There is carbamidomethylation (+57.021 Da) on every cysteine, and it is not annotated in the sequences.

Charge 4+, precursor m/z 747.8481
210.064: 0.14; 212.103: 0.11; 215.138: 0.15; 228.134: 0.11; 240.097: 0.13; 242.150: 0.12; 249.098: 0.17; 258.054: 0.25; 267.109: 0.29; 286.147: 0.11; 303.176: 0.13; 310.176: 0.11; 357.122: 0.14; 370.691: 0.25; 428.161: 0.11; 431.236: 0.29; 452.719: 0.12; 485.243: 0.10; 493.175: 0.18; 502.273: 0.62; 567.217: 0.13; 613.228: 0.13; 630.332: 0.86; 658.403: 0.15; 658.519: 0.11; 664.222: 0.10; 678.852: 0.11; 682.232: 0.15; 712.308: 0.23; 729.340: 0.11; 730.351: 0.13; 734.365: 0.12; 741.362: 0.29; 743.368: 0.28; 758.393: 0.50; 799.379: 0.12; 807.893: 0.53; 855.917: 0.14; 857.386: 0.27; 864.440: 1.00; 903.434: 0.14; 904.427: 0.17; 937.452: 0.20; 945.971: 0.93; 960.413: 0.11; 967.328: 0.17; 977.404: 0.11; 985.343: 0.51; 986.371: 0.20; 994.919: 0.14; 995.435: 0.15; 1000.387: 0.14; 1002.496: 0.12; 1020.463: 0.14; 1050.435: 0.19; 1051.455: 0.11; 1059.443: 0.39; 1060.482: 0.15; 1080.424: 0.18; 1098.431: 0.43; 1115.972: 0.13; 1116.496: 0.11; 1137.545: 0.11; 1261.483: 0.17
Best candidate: EHNGEDTSDLYLEEREAEIQQAQQR, probability 99%
Modifications: none
Chemical formula: C122H190N38O50
Mass error: +4.7 ppm
Residues the ladder does not order: E1-H2, N3-E5, T7-D9, R15-A17, Q24-R25
Explained peaks:
ion	m/z
internal IQ	242.150
b2-18	249.098
b2	267.109
y2-17	286.147
y2	303.176
y3	431.236
y4-17	485.243
b9^2	493.175
y4	502.273
b5	567.217
y5	630.332
b6-18	664.222
y11^2	678.852
b6	682.232
y12-18^2	734.365
y6-17	741.362
y12^2	743.368
y6	758.393
y13-17^2	799.379
y13^2	807.893
y14-17^2	855.917
y14^2	864.440
y15-17^2	937.452
y15^2	945.971
b9-18	967.328
b9	985.343
b17^2	994.919
y16^2	1002.496
b18-18^2	1050.435
b18^2	1059.443
b10-18	1080.424
b10	1098.431
b19^2	1115.972
b11	1261.483

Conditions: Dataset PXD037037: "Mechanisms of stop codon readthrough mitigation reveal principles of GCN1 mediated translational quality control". Organisms in this study: Caenorhabditis elegans and Homo sapiens. Digestion: trypsin. Run on Q Exactive HF, fragmented with HCD.